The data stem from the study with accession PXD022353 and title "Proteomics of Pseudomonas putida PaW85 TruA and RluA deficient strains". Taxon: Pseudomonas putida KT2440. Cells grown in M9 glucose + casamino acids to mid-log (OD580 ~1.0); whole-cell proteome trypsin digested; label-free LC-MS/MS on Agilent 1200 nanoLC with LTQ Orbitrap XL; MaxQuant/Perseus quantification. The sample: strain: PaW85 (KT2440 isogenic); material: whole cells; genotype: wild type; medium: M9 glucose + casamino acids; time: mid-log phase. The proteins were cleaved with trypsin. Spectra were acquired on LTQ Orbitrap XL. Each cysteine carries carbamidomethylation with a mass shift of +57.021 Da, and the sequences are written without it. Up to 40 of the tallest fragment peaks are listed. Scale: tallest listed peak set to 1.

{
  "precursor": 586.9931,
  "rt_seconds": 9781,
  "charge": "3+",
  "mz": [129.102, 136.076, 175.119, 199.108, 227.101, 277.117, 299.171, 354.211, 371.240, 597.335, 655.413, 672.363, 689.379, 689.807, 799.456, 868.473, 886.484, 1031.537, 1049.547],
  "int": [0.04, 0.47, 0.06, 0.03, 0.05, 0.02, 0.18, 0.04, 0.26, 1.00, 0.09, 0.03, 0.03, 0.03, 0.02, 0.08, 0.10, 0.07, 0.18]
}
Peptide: KLVETLDSYIPEPVR [90%]
PTMs: none; Monoisotopic mass: 1757.9564 Da; Error: +0.6 ppm; Share of listed intensity explained: 91%; Backbone bonds with an ion: 6 of 14; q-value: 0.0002; Neutral mass: 1757.957 Da; Order not shown by the fragments: K1-D7, P11-E12, P13-V14
Annotated peaks: [(175.119, "y1"), (371.240, "y3"), (597.335, "y5"), (299.171, "y5(2+)"), (799.456, "b7"), (886.484, "b8"), (1049.547, "b9"), (354.211, "y3-17"), (868.473, "b8-18"), (1031.537, "b9-18"), (199.108, "PE-28 internal"), (227.101, "PE internal"), (136.076, "imm(Y)")]